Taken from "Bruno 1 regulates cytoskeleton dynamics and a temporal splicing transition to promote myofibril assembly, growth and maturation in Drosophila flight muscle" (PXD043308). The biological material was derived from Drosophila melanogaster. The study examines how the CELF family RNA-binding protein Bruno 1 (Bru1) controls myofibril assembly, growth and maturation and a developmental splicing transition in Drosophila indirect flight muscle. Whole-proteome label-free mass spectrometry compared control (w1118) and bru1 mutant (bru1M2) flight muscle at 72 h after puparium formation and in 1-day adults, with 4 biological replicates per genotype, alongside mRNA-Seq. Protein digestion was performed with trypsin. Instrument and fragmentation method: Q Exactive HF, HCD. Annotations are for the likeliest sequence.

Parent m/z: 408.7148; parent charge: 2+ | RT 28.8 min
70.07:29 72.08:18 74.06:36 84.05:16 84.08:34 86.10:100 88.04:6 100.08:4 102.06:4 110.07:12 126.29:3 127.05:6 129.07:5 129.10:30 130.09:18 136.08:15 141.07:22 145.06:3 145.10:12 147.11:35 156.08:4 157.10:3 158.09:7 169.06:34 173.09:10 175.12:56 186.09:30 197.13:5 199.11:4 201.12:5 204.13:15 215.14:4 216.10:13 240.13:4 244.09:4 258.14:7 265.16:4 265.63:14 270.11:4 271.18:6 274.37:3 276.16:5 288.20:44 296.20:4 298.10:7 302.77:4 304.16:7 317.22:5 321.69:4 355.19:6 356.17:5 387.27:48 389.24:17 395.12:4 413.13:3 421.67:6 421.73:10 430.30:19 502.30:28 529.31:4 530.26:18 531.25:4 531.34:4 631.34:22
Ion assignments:
imm. L/I: 86.10
y1: 175.12
y3: 387.27
y2: 288.20
b2-17: 169.06
b2: 186.09
y4: 502.30
y5: 631.34
imm. V: 72.08
imm. E-18: 84.05
internal-NE-28: 216.10
a2: 158.09
b3-17: 298.10
y2-17: 271.18
imm. D: 88.04
internal-NE: 244.09
imm. E: 102.06
b4-17: 413.13
Best candidate: ANEDVLR (secure)
Molecular formula: C33H57N11O13 | Mass error: +1.6 ppm | Bonds covered: 5 of 6 | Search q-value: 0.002 | From protein: 2-oxoglutarate dehydrogenase, mitochondrial (Ogdh1, Q8IQQ0) | Protein positions: 168-174 | Species: Drosophila melanogaster | Order not shown by the fragments: A1-N2